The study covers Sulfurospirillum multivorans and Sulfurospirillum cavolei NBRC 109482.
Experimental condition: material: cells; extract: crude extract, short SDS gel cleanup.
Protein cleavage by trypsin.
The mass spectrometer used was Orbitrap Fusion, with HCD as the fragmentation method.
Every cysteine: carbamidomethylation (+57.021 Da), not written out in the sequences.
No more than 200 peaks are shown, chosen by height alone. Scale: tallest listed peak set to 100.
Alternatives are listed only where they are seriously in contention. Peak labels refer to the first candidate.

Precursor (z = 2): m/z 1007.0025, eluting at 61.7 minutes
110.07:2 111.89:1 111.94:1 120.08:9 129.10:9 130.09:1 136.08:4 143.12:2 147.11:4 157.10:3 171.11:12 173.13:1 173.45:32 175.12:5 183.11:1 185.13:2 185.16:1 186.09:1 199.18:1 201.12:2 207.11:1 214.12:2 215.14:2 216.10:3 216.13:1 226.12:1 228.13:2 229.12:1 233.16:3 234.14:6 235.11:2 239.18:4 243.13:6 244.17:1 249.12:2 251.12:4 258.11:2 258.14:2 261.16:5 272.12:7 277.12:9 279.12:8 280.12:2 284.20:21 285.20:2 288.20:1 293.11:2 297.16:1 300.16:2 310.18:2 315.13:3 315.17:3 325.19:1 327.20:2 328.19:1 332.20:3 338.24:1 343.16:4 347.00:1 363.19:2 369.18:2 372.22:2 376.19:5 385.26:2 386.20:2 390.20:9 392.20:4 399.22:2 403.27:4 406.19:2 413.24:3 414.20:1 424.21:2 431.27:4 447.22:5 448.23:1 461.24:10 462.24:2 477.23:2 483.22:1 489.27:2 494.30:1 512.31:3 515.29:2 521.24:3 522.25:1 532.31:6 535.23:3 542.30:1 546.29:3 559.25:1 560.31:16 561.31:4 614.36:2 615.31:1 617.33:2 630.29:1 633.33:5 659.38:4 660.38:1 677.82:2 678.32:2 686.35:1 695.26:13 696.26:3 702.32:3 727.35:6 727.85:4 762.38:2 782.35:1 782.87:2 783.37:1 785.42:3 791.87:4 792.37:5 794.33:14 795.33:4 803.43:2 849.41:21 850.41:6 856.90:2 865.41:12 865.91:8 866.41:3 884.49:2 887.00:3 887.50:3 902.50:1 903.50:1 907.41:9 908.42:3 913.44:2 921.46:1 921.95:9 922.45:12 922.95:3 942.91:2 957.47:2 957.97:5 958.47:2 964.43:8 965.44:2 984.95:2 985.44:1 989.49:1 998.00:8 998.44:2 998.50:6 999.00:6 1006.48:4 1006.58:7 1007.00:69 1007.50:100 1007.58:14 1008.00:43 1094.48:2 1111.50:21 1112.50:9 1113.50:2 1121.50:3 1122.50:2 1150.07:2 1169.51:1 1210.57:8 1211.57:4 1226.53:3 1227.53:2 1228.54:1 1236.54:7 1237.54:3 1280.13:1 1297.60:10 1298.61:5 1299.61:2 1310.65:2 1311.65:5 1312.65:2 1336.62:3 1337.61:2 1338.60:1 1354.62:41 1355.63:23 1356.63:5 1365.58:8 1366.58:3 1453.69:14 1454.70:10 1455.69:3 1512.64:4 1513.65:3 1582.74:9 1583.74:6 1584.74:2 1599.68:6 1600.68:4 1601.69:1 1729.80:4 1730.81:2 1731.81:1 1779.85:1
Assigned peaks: 147.11 (y(1) +K) | 234.14 (y(2) +S) | 363.19 (y(3) +E) | 477.23 (y(4) +N) | 633.33 (y(5) +R) | 762.38 (y(6) +E) | 849.41 (y(7) +S) | 964.43 (y(8) +D) | 1111.50 (y(9) +F) | 1210.57 (y(10) +V) | 1297.60 (y(11) +S) | 1354.62 (y(12) +G) | 677.82 (y(12)^2) | 1453.69 (y(13) +V) | 727.35 (y(13)^2) | 1582.74 (y(14) +E) | 791.87 (y(14)^2) | 1729.80 (y(15) +F) | 865.41 (y(15)^2) | 921.95 (y(16)^2 +L) | 957.47 (y(17)^2 +A) | 171.11 (b(2) +VA) | 284.20 (b(3) +L) | 431.27 (b(4) +F) | 560.31 (b(5) +E) | 659.38 (b(6) +V) | 803.43 (b(8) +GS) | 902.50 (b(9) +V) | 1779.85 (b(16)) | 129.10 (y(1)-18) | 130.09 (y(1)-17) | 216.13 (y(2)-18) | 615.31 (y(5)-18) | 1094.48 (y(9)-17) | 1336.62 (y(12)-18) | 782.87 (y(14)-18^2) | 913.44 (y(16)-17^2) | 542.30 (b(5)-18) | 785.42 (b(8)-18) | 884.49 (b(9)-18) | 143.12 (a(2)) | 403.27 (a(4)) | 532.31 (a(5)) | 998.00 (parent-18^2) | 1007.00 (parent^2) | 185.13 (int. AL) | 201.12 (int. EV-28) | 229.12 (int. EV) | 233.16 (int. LF-28) | 249.12 (int. FE-28) | 261.16 (int. LF) | 277.12 (int. FE) | 332.20 (int. ALF) | 376.19 (int. FEV) | 390.20 (int. LFE) | 461.24 (int. ALFE) | 489.27 (int. LFEV) | 120.08 (immonium F) | 285.20 (b(3) M+1) | 462.24 (int. ALFE M+1) | 561.31 (b(5) M+1) | 660.38 (b(6) M+1) | 678.32 (y(12)^2 M+1) | 727.85 (y(13)^2 M+1) | 783.37 (y(14)-18^2 M+1) | 792.37 (y(14)^2 M+1) | 850.41 (y(7) M+1) | 865.91 (y(15)^2 M+1) | 866.41 (y(15)^2 M+2) | 922.45 (y(16)^2 M+1) | 922.95 (y(16)^2 M+2) | 965.44 (y(8) M+1) | 998.50 (parent-18^2 M+1) | 999.00 (parent-18^2 M+2) | 1007.50 (parent^2 M+1) | 1008.00 (parent^2 M+2) | 1112.50 (y(9) M+1) | 1113.50 (y(9) M+2) | 1211.57 (y(10) M+1) | 1298.61 (y(11) M+1) | 1299.61 (y(11) M+2) | 1355.63 (y(12) M+1) | 1356.63 (y(12) M+2) | 1454.70 (y(13) M+1) | 1455.69 (y(13) M+2) | 1583.74 (y(14) M+1) | 1584.74 (y(14) M+2) | 1730.81 (y(15) M+1) | 1731.81 (y(15) M+2)
Proposed peptide: VALFEVGSVFDSERNESK
Match confidence: 0.99
Error: +2.7 ppm; Backbone bonds with an ion: 17 of 17; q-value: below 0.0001; Source protein: Phenylalanine--tRNA ligase beta subunit (pheT, A0AA86DXI8); Protein positions: 563-580; Protein's organism: Sulfurospirillum multivorans; Neutral mass: 2011.990 Da; Order taken from the database: none
Probably mixed in: GVDAASFEDDVIVCECAR, charge 2, m/z 1006.94; its peaks: 157.10 (b(2)) | 175.12 (y(1)) | 272.12 (b(3)) | 343.16 (b(4)) | 406.19 (y(3)) | 414.20 (b(5)) | 535.23 (y(4)) | 695.26 (y(5)) | 794.33 (y(6)) | 907.41 (y(7)) | 1006.48 (y(8)) | 1121.50 (y(9)) | 1236.54 (y(10)) | 1365.58 (y(11)) | 1512.64 (y(12)) | 1599.68 (y(13))